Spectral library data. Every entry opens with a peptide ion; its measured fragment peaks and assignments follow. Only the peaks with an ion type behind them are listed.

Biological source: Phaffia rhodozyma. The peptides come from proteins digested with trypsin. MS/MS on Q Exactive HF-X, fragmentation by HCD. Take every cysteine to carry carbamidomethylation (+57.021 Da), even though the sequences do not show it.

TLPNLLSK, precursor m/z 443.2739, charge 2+
[187.1440, 100] <a2>
[671.4084, 54] <y6>
[325.1868, 22] <internal LPN>
[336.2075, 22] <y6 2+>
[129.1023, 15] <y1-H2O>
[215.1389, 15] <b2>
[147.1127, 13] <y1>
[438.2709, 8] <internal LPNL>
[574.3553, 7] <y5>
[130.0864, 6] <y1-NH3>
[460.3127, 5] <y4>
[347.2287, 5] <y3>
[234.1447, 5] <y2>
[327.6938, 4] <y6-NH3 2+>
Assignment confidence: 99%

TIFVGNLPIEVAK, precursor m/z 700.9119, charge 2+
[187.1441, 100] <a2>
[215.1390, 75] <b2>
[940.5461, 73] <y9>
[656.3977, 56] <y6>
[219.1491, 41] <internal FV-CO>
[362.2071, 37] <b3>
[120.0809, 32] <imm(F)>
[1186.6827, 28] <y11>
[1039.6138, 26] <y10>
[247.1440, 15] <internal FV>
[340.1864, 11] <internal PIE>
[769.4814, 10] <y7>
[883.5247, 10] <y8>
[218.1499, 10] <y2>
[439.2549, 10] <internal PIEV>
[446.2605, 8] <y4>
[317.2177, 7] <y3>
[147.1128, 6] <y1>
[129.1023, 5] <y1-H2O>
[510.2924, 5] <internal PIEVA>
[183.1492, 4] <internal LP-CO>
[271.1402, 4] <internal VGN>
[211.1439, 4] <internal LP>
[418.2085, 3] <internal FVGN>
[261.1599, 3] <internal IF>
[428.2505, 3] <y4-H2O>
[285.1556, 3] <internal GNL>
[384.2241, 3] <internal VGNL>
[304.1653, 3] <internal FVG>
[923.5222, 3] <y9-NH3>
[233.1648, 2] <internal IF-CO>
Assignment confidence: 99%

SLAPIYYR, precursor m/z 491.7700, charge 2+
[173.1284, 100] <a2>
[711.3821, 90] <y5>
[201.1232, 80] <b2>
[782.4192, 44] <y6>
[501.2454, 43] <y3>
[356.1944, 40] <y5 2+>
[614.3291, 29] <y4>
[183.1492, 24] <internal PI-CO>
[175.1188, 23] <y1>
[211.1440, 11] <internal PI>
[141.1021, 9] <internal AP-CO>
[136.0755, 9] <imm(Y)>
[272.1597, 8] <b3>
[158.0922, 8] <y1-NH3>
[169.0972, 7] <internal AP>
[484.2194, 6] <y3-NH3>
[338.1820, 5] <y2>
[374.2075, 5] <internal PIY>
Assignment confidence: 99%

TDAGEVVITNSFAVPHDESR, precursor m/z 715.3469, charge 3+
[740.3313, 100] <y6>
[217.0818, 31] <b2>
[120.0809, 30] <imm(F)>
[910.4387, 19] <y8>
[288.1186, 13] <b3>
[839.4037, 13] <y7>
[258.1083, 13] <internal AGE>
[474.1824, 12] <b5>
[189.0869, 12] <a2>
[1359.6250, 11] <y12>
[1057.5051, 11] <y9>
[286.1393, 9] <internal GEV>
[456.1728, 9] <b5-H2O>
[370.6701, 9] <y6 2+>
[391.1932, 9] <y3>
[262.1505, 8] <y2>
[175.1187, 8] <y1>
[736.8591, 8] <y13 2+>
[1144.5331, 8] <y10>
[129.0658, 7] <internal AG>
[345.1402, 7] <b4>
[786.3943, 7] <y14 2+>
[357.1759, 7] <internal AGEV>
[573.2527, 6] <b6>
[110.0715, 6] <imm(H)>
[555.2429, 6] <b6-H2O>
[1258.5801, 6] <y11>
Assignment confidence: 99%